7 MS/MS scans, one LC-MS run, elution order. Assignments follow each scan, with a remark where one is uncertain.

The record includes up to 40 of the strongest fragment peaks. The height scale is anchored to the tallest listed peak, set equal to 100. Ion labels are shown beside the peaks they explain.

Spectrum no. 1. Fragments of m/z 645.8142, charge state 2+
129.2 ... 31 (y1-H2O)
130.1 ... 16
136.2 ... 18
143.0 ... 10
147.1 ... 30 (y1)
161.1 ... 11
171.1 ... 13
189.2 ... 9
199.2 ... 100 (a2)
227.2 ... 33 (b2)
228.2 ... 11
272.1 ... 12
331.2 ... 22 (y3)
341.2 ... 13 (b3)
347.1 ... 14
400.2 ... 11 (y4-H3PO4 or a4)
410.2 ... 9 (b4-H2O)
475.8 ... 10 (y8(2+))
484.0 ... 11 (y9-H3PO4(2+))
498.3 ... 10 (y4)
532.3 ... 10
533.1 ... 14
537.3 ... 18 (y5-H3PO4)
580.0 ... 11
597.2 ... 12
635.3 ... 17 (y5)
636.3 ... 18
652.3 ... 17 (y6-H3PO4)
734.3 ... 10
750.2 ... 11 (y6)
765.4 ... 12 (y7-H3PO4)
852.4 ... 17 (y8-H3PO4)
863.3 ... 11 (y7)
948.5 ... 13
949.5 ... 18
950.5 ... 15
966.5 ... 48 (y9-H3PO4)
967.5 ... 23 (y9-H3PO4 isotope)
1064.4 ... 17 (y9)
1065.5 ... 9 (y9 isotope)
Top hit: LINSIDHS[Phospho]PSK
ID confidence: near certain
Organism: Saccharomyces cerevisiae

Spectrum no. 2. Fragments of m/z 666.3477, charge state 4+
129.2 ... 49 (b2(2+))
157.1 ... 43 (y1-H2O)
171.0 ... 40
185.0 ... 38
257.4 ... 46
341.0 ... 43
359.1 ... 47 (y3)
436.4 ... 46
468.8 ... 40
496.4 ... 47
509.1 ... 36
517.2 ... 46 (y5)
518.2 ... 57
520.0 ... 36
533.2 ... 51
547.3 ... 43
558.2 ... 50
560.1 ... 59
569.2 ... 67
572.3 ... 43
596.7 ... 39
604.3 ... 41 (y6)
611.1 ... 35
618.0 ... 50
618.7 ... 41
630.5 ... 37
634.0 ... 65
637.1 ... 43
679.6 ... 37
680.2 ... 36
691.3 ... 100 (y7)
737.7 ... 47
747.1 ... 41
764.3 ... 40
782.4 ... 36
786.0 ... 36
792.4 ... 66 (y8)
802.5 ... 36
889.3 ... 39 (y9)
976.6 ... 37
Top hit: KKPSITKLPASSSPSPS[Phospho]PTSSASPSR
ID confidence: long shot
Other possibilities: KKPSITKLPASSS[Phospho]PSPSPTSSASPSR, long shot; KKPSITKLPASSSPS[Phospho]PSPTSSASPSR, long shot; KKPS[Phospho]ITKLPASSSPSPSPTSSASPSR, long shot
The peaks do not settle the modification site.

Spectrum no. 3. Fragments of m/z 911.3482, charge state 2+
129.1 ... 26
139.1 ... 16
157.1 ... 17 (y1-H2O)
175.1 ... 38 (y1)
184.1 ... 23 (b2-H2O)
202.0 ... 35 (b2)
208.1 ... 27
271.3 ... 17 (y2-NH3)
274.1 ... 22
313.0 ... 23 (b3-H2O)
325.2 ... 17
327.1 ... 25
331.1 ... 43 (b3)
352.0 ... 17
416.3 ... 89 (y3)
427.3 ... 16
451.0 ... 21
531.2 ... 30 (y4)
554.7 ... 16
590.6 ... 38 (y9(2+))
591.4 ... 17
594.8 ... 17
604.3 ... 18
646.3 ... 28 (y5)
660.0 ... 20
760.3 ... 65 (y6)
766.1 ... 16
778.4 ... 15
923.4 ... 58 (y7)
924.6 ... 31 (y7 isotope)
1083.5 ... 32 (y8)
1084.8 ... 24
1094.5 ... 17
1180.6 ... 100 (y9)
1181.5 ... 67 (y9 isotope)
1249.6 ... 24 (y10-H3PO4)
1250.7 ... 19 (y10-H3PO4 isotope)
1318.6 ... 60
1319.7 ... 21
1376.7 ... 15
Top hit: NSEGSS[Phospho]PC[Carbamidomethyl]YNDDQIR
ID confidence: very likely
Other possibilities: NSEGS[Phospho]SPC[Carbamidomethyl]YNDDQIR, long shot
The peaks do not settle the modification site.
Organism: Saccharomyces cerevisiae

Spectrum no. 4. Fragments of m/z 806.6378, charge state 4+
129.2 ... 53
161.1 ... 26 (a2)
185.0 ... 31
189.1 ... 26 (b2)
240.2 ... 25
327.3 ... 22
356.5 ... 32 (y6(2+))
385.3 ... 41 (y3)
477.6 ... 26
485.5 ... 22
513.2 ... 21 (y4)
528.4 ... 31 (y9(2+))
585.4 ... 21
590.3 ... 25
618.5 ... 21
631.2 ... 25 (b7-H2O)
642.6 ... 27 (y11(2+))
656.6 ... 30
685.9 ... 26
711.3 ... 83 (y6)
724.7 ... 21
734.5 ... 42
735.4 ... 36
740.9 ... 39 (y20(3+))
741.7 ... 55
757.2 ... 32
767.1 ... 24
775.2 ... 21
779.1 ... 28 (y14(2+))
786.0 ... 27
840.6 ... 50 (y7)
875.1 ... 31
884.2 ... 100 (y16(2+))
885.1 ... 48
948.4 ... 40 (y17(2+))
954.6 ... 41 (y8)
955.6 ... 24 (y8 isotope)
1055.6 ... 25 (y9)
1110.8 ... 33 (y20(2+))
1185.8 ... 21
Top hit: TSNSDGSSTS[Phospho]PVEKPITGDVETNEPTKPIR
ID confidence: toss-up
Other possibilities: TSNSDGS[Phospho]STSPVEKPITGDVETNEPTKPIR, long shot; TSNSDGSS[Phospho]TSPVEKPITGDVETNEPTKPIR, long shot; TSNSDGSST[Phospho]SPVEKPITGDVETNEPTKPIR, long shot
The peaks do not settle the modification site.
Organism: Saccharomyces cerevisiae

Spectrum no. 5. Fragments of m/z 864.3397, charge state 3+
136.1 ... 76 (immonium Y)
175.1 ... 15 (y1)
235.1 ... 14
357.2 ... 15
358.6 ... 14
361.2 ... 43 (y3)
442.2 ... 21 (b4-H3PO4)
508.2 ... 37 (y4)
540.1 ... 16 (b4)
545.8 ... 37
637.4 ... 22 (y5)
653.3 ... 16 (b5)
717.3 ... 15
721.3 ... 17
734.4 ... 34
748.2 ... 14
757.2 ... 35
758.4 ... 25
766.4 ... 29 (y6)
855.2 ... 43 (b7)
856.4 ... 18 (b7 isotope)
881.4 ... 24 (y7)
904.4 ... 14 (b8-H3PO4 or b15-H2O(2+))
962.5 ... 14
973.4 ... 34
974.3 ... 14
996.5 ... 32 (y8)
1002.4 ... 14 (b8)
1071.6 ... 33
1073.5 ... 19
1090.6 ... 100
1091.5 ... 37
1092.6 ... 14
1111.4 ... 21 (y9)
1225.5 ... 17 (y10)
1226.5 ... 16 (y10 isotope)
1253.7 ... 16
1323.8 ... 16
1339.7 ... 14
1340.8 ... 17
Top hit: RTS[Phospho]DLSDFSYNNDDDEEFGER
ID confidence: toss-up
Other possibilities: RT[Phospho]SDLSDFSYNNDDDEEFGER, toss-up
The peaks do not settle the modification site.
Organism: Saccharomyces cerevisiae

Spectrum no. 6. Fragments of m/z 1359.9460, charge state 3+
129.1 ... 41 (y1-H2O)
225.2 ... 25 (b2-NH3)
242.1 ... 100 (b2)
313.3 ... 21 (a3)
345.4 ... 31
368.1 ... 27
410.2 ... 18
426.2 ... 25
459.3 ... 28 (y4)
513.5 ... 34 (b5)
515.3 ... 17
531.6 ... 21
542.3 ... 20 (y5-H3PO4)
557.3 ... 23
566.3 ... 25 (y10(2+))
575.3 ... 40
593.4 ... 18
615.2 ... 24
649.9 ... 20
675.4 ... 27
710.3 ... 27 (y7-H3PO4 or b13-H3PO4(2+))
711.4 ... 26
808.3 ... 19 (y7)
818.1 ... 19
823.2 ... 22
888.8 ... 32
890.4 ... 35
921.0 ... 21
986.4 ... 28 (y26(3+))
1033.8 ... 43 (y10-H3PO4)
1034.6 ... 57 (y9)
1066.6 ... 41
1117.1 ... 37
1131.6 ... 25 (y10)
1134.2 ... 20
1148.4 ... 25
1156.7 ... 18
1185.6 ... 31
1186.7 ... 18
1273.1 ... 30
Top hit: IQVATTTYEDNVT[Phospho]PQTDDNFVSNSPEPPEPAT[Phospho]PSKK
ID confidence: long shot
Other possibilities: IQVATTTYEDNVTPQTDDNFVSNS[Phospho]PEPPEPAT[Phospho]PSKK, long shot; IQVATTTYEDNVTPQTDDNFVS[Phospho]NSPEPPEPAT[Phospho]PSKK, long shot; IQVAT[Phospho]TTYEDNVTPQTDDNFVSNSPEPPEPAT[Phospho]PSKK, long shot
The peaks do not settle the modification site.

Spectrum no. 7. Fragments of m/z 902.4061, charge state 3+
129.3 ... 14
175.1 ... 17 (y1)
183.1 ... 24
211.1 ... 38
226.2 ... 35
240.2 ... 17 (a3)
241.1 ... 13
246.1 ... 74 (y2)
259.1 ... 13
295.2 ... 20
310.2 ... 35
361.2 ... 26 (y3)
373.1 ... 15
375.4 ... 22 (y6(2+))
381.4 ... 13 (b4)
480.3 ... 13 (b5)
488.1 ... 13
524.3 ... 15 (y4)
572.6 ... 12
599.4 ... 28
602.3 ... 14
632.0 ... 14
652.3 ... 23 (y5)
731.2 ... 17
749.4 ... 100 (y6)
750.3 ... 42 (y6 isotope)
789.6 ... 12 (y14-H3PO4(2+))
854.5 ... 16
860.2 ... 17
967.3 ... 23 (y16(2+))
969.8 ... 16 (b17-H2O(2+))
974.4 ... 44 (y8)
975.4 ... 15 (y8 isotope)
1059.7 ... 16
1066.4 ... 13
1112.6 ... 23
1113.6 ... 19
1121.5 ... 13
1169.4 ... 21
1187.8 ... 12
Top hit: VAPLVYEEENFEGSS[Phospho]PQPQYDAR
ID confidence: likely
Other possibilities: VAPLVYEEENFEGS[Phospho]SPQPQYDAR, long shot
The peaks do not settle the modification site.
Organism: Saccharomyces cerevisiae

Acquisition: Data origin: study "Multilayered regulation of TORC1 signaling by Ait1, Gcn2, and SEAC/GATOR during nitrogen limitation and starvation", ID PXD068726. The sample is from Saccharomyces cerevisiae. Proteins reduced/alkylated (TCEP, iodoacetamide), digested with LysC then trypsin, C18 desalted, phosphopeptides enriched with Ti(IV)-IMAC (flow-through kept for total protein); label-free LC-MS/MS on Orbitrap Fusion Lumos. Protein cleavage by trypsin. Instrument of acquisition: Orbitrap Fusion Lumos. Fragment masses are of low resolution, good to about 0.5 m/z.